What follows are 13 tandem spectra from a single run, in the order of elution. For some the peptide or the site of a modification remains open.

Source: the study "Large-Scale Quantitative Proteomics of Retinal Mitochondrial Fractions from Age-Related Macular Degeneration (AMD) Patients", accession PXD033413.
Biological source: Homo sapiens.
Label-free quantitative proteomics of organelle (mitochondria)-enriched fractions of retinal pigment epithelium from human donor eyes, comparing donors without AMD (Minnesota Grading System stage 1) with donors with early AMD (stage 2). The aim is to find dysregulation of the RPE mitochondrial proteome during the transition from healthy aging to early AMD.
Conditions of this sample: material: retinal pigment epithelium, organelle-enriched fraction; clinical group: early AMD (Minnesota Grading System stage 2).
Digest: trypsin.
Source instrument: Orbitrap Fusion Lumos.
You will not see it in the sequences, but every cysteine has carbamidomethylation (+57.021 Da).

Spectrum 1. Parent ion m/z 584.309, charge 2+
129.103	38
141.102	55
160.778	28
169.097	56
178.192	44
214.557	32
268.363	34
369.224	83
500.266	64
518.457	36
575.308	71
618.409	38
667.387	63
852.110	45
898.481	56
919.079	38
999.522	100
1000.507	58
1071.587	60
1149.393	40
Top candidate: unknown
Precursor neutral mass: 1166.603 Da

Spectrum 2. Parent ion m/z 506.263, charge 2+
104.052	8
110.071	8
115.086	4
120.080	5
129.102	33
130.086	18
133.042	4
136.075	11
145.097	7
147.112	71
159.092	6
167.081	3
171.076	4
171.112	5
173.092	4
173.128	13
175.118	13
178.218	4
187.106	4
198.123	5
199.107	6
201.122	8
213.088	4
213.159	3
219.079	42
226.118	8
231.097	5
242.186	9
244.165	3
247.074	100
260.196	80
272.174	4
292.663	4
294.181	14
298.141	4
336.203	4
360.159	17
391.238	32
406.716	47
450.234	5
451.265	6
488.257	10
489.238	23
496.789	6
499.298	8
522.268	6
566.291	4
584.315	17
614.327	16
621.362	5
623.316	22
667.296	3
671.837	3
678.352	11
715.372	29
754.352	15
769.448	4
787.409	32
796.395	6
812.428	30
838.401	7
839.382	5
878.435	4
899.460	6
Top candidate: unidentified
Precursor neutral mass: 1010.511 Da
Some peaks fit a peptide that may have been co-isolated: LSPTDNLPR/2 at m/z 506.77, with y1 175.118, b2 201.122, y2 272.174, y4 499.298, y5 614.327, y6 715.372, y7 812.428, y8 899.460

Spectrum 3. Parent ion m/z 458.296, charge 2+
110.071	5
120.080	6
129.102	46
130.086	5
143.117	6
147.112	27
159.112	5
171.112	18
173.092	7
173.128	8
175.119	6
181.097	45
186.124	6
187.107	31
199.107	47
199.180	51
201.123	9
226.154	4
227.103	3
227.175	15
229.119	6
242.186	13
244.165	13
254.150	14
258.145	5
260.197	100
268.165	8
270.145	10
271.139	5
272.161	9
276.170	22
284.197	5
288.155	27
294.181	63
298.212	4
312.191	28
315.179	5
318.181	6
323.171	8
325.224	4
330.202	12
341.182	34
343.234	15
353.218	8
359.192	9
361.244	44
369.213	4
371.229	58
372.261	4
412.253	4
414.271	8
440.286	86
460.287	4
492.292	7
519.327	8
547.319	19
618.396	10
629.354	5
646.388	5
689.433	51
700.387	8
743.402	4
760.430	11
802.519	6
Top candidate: IIVTQTIK [tentative, 60%]
Precursor neutral mass: 914.577 Da
Peak labels:
- y1-H2O, 129.102
- y1-NH3, 130.086
- y1, 147.112
- a2, 199.180
- b2, 227.175
- y2-H2O, 242.186
- y2, 260.197
- y3-H2O, 343.234
- y3, 361.244
Probable second peptide in the scan: IIAVFKPK/2 at m/z 458.30, with y2 244.165, b3 298.212, y3 372.261, y4 519.327, y5 618.396, y6 689.433, y7 802.519

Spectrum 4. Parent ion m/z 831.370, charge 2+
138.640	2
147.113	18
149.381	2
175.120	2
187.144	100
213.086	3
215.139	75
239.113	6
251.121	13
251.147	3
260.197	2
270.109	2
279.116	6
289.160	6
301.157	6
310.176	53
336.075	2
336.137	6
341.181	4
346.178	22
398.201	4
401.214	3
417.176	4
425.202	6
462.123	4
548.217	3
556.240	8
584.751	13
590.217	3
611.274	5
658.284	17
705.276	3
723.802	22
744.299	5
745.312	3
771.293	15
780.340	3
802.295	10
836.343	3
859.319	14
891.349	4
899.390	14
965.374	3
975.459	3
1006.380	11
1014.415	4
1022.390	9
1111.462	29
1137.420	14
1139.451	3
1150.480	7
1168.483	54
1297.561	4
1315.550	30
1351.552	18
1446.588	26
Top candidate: not identified
Precursor neutral mass: 1660.725 Da

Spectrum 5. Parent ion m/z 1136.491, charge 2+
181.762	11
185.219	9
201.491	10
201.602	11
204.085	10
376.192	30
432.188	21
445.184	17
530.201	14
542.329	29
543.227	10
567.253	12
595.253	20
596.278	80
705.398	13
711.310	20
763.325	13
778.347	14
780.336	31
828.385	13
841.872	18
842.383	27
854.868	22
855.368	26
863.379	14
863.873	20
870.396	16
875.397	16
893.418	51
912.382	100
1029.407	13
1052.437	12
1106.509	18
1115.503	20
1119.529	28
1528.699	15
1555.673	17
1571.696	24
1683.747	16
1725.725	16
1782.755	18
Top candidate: no peptide assigned
Precursor neutral mass: 2270.967 Da

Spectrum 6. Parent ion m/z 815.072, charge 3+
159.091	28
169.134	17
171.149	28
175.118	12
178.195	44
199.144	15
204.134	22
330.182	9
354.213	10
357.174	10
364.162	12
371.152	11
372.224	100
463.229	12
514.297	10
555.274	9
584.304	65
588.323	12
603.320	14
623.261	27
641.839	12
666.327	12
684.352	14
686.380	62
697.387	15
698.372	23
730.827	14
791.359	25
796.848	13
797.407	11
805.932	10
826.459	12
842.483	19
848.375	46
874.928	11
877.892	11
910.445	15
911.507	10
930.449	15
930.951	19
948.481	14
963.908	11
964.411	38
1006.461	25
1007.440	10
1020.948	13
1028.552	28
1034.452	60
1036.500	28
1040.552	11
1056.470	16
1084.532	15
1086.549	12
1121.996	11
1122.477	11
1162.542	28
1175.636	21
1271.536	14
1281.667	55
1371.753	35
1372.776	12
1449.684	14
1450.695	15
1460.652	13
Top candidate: none found
Precursor neutral mass: 2442.194 Da

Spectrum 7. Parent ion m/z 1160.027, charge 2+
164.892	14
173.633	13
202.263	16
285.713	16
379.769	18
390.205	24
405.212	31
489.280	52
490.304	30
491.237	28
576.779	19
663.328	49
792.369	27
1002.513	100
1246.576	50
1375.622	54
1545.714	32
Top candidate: none found
Precursor neutral mass: 2318.039 Da

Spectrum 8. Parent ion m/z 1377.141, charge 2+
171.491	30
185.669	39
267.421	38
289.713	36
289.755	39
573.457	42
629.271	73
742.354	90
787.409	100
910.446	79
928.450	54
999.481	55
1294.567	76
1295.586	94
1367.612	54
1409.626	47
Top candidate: no peptide assigned
Precursor neutral mass: 2752.267 Da

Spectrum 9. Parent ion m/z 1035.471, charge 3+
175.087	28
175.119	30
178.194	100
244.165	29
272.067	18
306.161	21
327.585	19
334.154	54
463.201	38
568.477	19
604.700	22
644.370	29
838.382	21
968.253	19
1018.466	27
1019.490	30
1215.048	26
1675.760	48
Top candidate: no peptide assigned
Precursor neutral mass: 3103.391 Da

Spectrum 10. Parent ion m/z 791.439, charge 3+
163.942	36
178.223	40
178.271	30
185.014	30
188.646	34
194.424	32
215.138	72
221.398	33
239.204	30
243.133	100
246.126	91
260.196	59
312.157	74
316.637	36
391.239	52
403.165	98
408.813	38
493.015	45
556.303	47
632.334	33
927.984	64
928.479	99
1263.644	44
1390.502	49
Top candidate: unidentified
Precursor neutral mass: 2371.295 Da

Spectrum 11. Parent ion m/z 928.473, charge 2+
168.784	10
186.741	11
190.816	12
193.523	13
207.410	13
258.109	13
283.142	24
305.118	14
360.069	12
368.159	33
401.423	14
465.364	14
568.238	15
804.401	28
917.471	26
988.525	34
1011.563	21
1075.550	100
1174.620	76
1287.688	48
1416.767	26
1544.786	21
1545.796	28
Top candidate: none found
Precursor neutral mass: 1854.931 Da

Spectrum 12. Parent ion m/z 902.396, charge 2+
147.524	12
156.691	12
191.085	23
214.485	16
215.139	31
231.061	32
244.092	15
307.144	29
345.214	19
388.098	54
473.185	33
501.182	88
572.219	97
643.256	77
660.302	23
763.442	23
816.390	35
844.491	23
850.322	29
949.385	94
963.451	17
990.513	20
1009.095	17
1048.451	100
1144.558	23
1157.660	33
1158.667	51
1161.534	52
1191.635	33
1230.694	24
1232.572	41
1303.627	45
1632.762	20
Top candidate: no peptide assigned
Precursor neutral mass: 1802.777 Da

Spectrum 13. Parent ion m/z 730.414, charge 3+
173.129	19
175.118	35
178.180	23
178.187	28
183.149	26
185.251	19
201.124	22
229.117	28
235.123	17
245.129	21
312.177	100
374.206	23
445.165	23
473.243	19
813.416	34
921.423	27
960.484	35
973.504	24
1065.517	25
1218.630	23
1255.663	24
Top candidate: unassigned
Precursor neutral mass: 2188.220 Da